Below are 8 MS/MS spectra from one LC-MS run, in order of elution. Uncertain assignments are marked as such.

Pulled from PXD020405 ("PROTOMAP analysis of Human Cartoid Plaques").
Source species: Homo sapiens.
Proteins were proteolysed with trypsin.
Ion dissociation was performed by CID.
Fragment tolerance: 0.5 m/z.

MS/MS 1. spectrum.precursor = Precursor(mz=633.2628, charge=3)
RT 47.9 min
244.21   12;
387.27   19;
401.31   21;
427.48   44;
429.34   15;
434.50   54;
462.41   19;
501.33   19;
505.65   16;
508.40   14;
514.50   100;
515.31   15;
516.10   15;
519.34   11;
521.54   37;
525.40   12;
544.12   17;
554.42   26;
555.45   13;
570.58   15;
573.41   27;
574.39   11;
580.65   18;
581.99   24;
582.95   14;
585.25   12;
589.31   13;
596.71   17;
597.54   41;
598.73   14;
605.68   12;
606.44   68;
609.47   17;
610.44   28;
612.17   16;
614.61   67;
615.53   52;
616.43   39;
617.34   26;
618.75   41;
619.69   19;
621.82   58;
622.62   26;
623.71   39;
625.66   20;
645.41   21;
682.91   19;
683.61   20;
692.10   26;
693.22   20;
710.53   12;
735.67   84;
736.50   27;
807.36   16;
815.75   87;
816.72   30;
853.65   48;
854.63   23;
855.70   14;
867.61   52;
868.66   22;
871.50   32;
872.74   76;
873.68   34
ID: GPNC[Carbamidomethyl]SEPEC[Carbamidomethyl]PGNC[Propionamide]HLR [35%]
Neutral mass: 1896.767 Da
Peak annotations:
244.21   12 ?;
387.27   19 ?;
401.31   21 ?;
427.48   44 ?;
429.34   15 b4;
434.50   54 ?;
462.41   19 ?;
501.33   19 ?;
505.65   16 ?;
508.40   14 ?;
514.50   100 y8^2;
515.31   15 ?;
516.10   15 ?;
519.34   11 ?;
521.54   37 ?;
525.40   12 ?;
544.12   17 ?;
554.42   26 ?;
555.45   13 ?;
570.58   15 ?;
573.41   27 ?;
574.39   11 ?;
580.65   18 ?;
581.99   24 ?;
582.95   14 ?;
585.25   12 ?;
589.31   13 ?;
596.71   17 ?;
597.54   41 ?;
598.73   14 ?;
605.68   12 ?;
606.44   68 ?;
609.47   17 ?;
610.44   28 ?;
612.17   16 ?;
614.61   67 y15^3;
615.53   52 ?;
616.43   39 ?;
617.34   26 ?;
618.75   41 ?;
619.69   19 ?;
621.82   58 ?;
622.62   26 ?;
623.71   39 ?;
625.66   20 ?;
645.41   21 b6;
682.91   19 ?;
683.61   20 ?;
692.10   26 y11^2;
693.22   20 ?;
710.53   12 ?;
735.67   84 y12^2;
736.50   27 ?;
807.36   16 ?;
815.75   87 y13^2;
816.72   30 ?;
853.65   48 ?;
854.63   23 ?;
855.70   14 ?;
867.61   52 y7;
868.66   22 y7 iso1;
871.50   32 b8;
872.74   76 y14^2;
873.68   34 ?

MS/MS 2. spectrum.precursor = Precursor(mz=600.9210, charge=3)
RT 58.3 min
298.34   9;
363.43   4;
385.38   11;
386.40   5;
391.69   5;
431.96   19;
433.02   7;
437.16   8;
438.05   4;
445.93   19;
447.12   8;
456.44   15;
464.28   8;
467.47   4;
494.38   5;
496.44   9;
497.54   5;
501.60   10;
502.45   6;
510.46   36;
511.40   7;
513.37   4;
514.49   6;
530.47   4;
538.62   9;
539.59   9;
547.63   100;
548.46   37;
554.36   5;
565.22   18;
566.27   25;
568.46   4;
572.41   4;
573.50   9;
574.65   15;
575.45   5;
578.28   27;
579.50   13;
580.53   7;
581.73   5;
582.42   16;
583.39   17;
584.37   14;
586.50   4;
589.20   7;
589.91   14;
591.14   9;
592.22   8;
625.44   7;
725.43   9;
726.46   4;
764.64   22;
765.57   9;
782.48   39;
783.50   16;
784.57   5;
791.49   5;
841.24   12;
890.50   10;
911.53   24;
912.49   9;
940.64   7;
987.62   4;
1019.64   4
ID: C[Propionamide]VC[Carbamidomethyl]KDNVEGFNC[Carbamidomethyl]ER [70%]
Neutral mass: 1799.741 Da
Peak annotations:
298.34   9 ?;
363.43   4 y5^2;
385.38   11 ?;
386.40   5 ?;
391.69   5 ?;
431.96   19 ?;
433.02   7 ?;
437.16   8 ?;
438.05   4 ?;
445.93   19 b7^2;
447.12   8 ?;
456.44   15 y7^2;
464.28   8 y3;
467.47   4 ?;
494.38   5 ?;
496.44   9 ?;
497.54   5 ?;
501.60   10 ?;
502.45   6 ?;
510.46   36 b8^2;
511.40   7 ?;
513.37   4 ?;
514.49   6 ?;
530.47   4 ?;
538.62   9 ?;
539.59   9 ?;
547.63   100 ?;
548.46   37 ?;
554.36   5 ?;
565.22   18 ?;
566.27   25 ?;
568.46   4 ?;
572.41   4 ?;
573.50   9 ?;
574.65   15 ?;
575.45   5 ?;
578.28   27 y4;
579.50   13 ?;
580.53   7 ?;
581.73   5 ?;
582.42   16 ?;
583.39   17 ?;
584.37   14 ?;
586.50   4 ?;
589.20   7 ?;
589.91   14 ?;
591.14   9 ?;
592.22   8 ?;
625.44   7 ?;
725.43   9 y5;
726.46   4 y5 iso1;
764.64   22 y12^2;
765.57   9 ?;
782.48   39 y6;
783.50   16 y6 iso1;
784.57   5 ?;
791.49   5 b6;
841.24   12 ?;
890.50   10 b7;
911.53   24 y7;
912.49   9 y7 iso1;
940.64   7 ?;
987.62   4 ?;
1019.64   4 b8

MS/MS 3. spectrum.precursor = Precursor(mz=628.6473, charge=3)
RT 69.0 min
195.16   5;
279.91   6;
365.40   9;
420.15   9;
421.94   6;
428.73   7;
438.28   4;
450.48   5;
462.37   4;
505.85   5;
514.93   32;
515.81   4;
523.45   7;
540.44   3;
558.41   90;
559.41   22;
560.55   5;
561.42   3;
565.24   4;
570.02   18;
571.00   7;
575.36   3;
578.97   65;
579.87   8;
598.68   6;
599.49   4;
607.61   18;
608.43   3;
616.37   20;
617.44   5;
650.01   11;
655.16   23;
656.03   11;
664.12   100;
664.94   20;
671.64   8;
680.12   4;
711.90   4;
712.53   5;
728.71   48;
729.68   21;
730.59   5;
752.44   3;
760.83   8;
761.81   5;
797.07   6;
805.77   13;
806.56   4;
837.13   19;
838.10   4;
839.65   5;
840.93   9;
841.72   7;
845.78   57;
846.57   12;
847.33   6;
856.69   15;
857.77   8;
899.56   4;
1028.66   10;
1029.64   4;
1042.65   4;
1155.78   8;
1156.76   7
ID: GHP[Oxidation]GPP[Oxidation]GPP[Oxidation]GEQGLP[Oxidation]GLAGK [50%] or GHP[Oxidation]GPPGP[Oxidation]P[Oxidation]GEQGLP[Oxidation]GLAGK [10%] or GHPGP[Oxidation]P[Oxidation]GPP[Oxidation]GEQGLP[Oxidation]GLAGK [5%]
Neutral mass: 1882.920 Da
Peak annotations, assuming the first:
195.16   5 ?;
279.91   6 ?;
365.40   9 b4 or b8^2;
420.15   9 ?;
421.94   6 b9^2;
428.73   7 ?;
438.28   4 ?;
450.48   5 b10^2;
462.37   4 b5;
505.85   5 ?;
514.93   32 b11^2;
515.81   4 ?;
523.45   7 ?;
540.44   3 ?;
558.41   90 y6;
559.41   22 y6 iso1;
560.55   5 ?;
561.42   3 ?;
565.24   4 ?;
570.02   18 ?;
571.00   7 ?;
575.36   3 b6;
578.97   65 ?;
579.87   8 ?;
598.68   6 ?;
599.49   4 ?;
607.61   18 b13^2;
608.43   3 ?;
616.37   20 ?;
617.44   5 ?;
650.01   11 ?;
655.16   23 b14-H2O^2;
656.03   11 ?;
664.12   100 b14^2;
664.94   20 ?;
671.64   8 y7;
680.12   4 ?;
711.90   4 ?;
712.53   5 ?;
728.71   48 y8;
729.68   21 y8 iso1;
730.59   5 ?;
752.44   3 ?;
760.83   8 y16^2;
761.81   5 ?;
797.07   6 ?;
805.77   13 b17^2;
806.56   4 ?;
837.13   19 ?;
838.10   4 ?;
839.65   5 y9-NH3;
840.93   9 b18^2;
841.72   7 ?;
845.78   57 y18^2;
846.57   12 ?;
847.33   6 ?;
856.69   15 y9;
857.77   8 y9 iso1;
899.56   4 b10;
1028.66   10 b11;
1029.64   4 b11 iso1;
1042.65   4 y11;
1155.78   8 y12;
1156.76   7 ?

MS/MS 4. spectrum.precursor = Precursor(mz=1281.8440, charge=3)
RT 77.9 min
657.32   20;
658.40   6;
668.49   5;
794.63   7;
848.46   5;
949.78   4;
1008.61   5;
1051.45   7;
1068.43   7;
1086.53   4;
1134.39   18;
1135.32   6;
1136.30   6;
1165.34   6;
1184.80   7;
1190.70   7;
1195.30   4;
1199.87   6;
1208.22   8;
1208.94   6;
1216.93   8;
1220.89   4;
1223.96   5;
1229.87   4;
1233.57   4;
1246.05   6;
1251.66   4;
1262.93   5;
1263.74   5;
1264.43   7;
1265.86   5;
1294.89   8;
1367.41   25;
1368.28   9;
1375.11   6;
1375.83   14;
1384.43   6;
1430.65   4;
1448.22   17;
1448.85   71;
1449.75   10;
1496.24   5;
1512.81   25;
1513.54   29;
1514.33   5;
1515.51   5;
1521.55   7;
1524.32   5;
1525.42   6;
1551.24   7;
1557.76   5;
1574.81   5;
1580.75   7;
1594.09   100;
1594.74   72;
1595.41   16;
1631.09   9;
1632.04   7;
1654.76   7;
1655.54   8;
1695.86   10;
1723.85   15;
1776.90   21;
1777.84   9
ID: C[Carbamidomethyl]VHHGGSTFSC[Carbamidomethyl]AC[Carbamidomethyl]LPGYAGDGHQC[Carbamidomethyl]TDVDEC[Carbamidomethyl]SENR as its M+3 isotope [50%] or C[Carbamidomethyl]VHHGGSTFSC[Carbamidomethyl]AC[Carbamidomethyl]LPGYAGDGHQ[Deamidated]C[Carbamidomethyl]TDVDEC[Carbamidomethyl]SENR as its M+2 isotope [10%]
Neutral mass: 3842.510 Da (M+3 peak)
Peak annotations, assuming the first:
657.32   20 ?;
658.40   6 ?;
668.49   5 ?;
794.63   7 ?;
848.46   5 ?;
949.78   4 ?;
1008.61   5 ?;
1051.45   7 ?;
1068.43   7 ?;
1086.53   4 ?;
1134.39   18 y20^2;
1135.32   6 ?;
1136.30   6 ?;
1165.34   6 ?;
1184.80   7 ?;
1190.70   7 y21^2;
1195.30   4 ?;
1199.87   6 ?;
1208.22   8 ?;
1208.94   6 ?;
1216.93   8 ?;
1220.89   4 ?;
1223.96   5 ?;
1229.87   4 ?;
1233.57   4 ?;
1246.05   6 ?;
1251.66   4 ?;
1262.93   5 ?;
1263.74   5 ?;
1264.43   7 ?;
1265.86   5 ?;
1294.89   8 ?;
1367.41   25 y11-NH3;
1368.28   9 y11-NH3 iso1;
1375.11   6 ?;
1375.83   14 ?;
1384.43   6 y11;
1430.65   4 ?;
1448.22   17 ?;
1448.85   71 ?;
1449.75   10 ?;
1496.24   5 ?;
1512.81   25 y12;
1513.54   29 ?;
1514.33   5 ?;
1515.51   5 ?;
1521.55   7 ?;
1524.32   5 b28^2;
1525.42   6 ?;
1551.24   7 ?;
1557.76   5 ?;
1574.81   5 b14;
1580.75   7 ?;
1594.09   100 ?;
1594.74   72 ?;
1595.41   16 ?;
1631.09   9 ?;
1632.04   7 ?;
1654.76   7 ?;
1655.54   8 ?;
1695.86   10 ?;
1723.85   15 ?;
1776.90   21 b32^2;
1777.84   9 ?

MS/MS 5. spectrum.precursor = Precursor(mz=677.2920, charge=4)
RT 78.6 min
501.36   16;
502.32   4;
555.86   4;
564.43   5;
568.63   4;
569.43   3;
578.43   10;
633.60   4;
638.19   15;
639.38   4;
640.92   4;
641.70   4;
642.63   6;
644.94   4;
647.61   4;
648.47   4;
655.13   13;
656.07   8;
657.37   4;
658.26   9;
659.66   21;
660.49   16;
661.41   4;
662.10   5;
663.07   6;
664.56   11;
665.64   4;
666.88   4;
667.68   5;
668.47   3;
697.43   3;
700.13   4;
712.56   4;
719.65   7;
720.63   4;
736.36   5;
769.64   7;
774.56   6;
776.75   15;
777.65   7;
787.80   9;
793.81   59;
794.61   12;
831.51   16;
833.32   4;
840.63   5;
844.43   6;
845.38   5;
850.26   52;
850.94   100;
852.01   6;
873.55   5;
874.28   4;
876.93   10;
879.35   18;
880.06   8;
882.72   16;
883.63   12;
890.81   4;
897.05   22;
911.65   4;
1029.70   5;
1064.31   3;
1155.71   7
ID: ASGLGDHC[Carbamidomethyl]EDINEC[Carbamidomethyl]LE[Methyl]DKSVC[Carbamidomethyl]QR [25%] or ASGLGDHC[Carbamidomethyl]EDINE[Methyl]C[Carbamidomethyl]LEDKSVC[Carbamidomethyl]QR [20%] or ASGLGDHC[Carbamidomethyl]E[Methyl]DINEC[Carbamidomethyl]LEDKSVC[Carbamidomethyl]QR [15%] or ASGLGDHC[Carbamidomethyl]EDINEC[Carbamidomethyl]LED[Methyl]KSVC[Carbamidomethyl]QR [15%]
Neutral mass: 2705.139 Da
Peak annotations, assuming the first:
501.36   16 b6;
502.32   4 b6 iso1;
555.86   4 ?;
564.43   5 ?;
568.63   4 ?;
569.43   3 ?;
578.43   10 b11^2;
633.60   4 ?;
638.19   15 b7;
639.38   4 b7 iso1;
640.92   4 ?;
641.70   4 ?;
642.63   6 ?;
644.94   4 ?;
647.61   4 ?;
648.47   4 ?;
655.13   13 y10^2;
656.07   8 ?;
657.37   4 ?;
658.26   9 ?;
659.66   21 ?;
660.49   16 ?;
661.41   4 ?;
662.10   5 ?;
663.07   6 ?;
664.56   11 ?;
665.64   4 ?;
666.88   4 ?;
667.68   5 ?;
668.47   3 ?;
697.43   3 ?;
700.13   4 ?;
712.56   4 ?;
719.65   7 ?;
720.63   4 ?;
736.36   5 ?;
769.64   7 ?;
774.56   6 ?;
776.75   15 y12^2;
777.65   7 ?;
787.80   9 ?;
793.81   59 y19^3;
794.61   12 ?;
831.51   16 y20^3;
833.32   4 ?;
840.63   5 ?;
844.43   6 ?;
845.38   5 ?;
850.26   52 y21^3;
850.94   100 ?;
852.01   6 ?;
873.55   5 ?;
874.28   4 ?;
876.93   10 ?;
879.35   18 y22^3;
880.06   8 ?;
882.72   16 ?;
883.63   12 ?;
890.81   4 ?;
897.05   22 ?;
911.65   4 ?;
1029.70   5 b18^2;
1064.31   3 ?;
1155.71   7 b11

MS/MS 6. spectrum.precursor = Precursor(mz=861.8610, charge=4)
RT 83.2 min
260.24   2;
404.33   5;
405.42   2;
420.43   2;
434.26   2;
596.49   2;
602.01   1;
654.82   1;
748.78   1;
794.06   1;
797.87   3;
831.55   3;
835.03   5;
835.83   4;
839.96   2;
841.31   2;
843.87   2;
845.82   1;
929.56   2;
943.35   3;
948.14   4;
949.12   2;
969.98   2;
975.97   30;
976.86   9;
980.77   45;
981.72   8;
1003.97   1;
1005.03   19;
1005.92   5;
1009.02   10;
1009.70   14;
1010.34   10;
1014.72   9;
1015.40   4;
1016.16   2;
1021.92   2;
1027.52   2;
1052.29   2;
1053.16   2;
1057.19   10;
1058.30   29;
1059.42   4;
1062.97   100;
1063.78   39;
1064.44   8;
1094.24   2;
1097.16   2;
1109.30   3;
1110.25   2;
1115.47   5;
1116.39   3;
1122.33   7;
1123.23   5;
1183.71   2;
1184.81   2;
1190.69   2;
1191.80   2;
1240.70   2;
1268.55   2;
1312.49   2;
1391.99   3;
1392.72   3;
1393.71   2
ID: no peptide assigned
Neutral mass: 3443.415 Da

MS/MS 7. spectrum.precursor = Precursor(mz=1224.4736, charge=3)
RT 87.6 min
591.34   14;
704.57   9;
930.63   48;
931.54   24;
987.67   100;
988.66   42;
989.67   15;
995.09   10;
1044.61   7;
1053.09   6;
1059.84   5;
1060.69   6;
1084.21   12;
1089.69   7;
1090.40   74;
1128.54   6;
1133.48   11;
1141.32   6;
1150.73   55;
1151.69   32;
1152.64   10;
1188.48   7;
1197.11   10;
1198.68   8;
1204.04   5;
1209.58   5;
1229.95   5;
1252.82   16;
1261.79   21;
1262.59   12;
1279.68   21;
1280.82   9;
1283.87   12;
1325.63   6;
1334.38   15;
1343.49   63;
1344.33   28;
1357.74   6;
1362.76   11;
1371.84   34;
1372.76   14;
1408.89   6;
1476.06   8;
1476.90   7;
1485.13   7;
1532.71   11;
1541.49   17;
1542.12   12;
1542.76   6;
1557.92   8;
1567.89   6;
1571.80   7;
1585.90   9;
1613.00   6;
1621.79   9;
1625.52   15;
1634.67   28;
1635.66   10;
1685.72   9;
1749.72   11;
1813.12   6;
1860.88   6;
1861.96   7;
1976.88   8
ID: no peptide assigned
Neutral mass: 3670.399 Da

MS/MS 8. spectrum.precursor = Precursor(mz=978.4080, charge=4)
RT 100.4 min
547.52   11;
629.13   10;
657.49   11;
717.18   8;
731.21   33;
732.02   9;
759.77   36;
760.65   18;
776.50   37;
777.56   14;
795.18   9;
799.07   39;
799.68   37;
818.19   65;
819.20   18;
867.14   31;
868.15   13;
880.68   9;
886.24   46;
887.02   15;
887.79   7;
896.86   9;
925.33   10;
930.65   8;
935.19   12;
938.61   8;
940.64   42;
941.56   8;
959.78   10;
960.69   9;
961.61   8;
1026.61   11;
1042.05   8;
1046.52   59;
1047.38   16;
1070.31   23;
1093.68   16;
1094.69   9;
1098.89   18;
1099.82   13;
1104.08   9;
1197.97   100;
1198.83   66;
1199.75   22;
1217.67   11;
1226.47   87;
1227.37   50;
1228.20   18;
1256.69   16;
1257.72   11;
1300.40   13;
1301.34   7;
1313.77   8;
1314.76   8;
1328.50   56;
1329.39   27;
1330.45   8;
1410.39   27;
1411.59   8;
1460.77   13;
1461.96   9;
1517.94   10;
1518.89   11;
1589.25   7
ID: not identified
Neutral mass: 3909.603 Da